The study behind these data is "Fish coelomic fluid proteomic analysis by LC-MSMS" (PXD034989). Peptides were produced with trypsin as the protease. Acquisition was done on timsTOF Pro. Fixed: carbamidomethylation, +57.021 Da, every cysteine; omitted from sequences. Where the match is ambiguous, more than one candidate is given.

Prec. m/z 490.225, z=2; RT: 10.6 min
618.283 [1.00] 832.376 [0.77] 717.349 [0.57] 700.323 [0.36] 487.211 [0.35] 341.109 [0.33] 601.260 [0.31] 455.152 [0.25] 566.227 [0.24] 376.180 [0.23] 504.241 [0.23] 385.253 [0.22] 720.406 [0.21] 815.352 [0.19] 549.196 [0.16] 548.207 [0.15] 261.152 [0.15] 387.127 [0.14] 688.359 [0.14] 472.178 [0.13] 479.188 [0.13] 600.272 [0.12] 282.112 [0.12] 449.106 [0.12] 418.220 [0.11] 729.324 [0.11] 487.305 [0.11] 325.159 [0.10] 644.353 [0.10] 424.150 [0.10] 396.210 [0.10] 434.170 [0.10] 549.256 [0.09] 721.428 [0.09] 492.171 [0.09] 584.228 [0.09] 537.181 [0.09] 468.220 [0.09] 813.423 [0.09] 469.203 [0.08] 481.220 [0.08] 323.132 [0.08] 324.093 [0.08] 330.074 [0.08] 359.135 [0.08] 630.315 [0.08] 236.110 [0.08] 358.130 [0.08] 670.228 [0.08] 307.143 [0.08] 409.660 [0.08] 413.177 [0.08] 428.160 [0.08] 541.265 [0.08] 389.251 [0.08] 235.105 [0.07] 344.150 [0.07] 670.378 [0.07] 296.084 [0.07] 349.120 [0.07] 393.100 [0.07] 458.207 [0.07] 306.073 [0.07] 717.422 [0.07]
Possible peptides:
* FDVNQDNK | confident, 99%
Molecular formula: C41H62N12O16
Matched intensity: 46%
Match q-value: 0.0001
Neutral mass: 978.435 Da
Assignments: a2 at 235.105, y2 at 261.152, y3 at 376.180, b4-H2O at 458.207, internal NQDN at 472.178, precursor-H2O^2+ at 481.220, y4-NH3 at 487.211, y4 at 504.241, y5-H2O at 600.272, y5-NH3 at 601.260, y5 at 618.283, y6-NH3 at 700.323, y6 at 717.349, y7-NH3 at 815.352, y7 at 832.376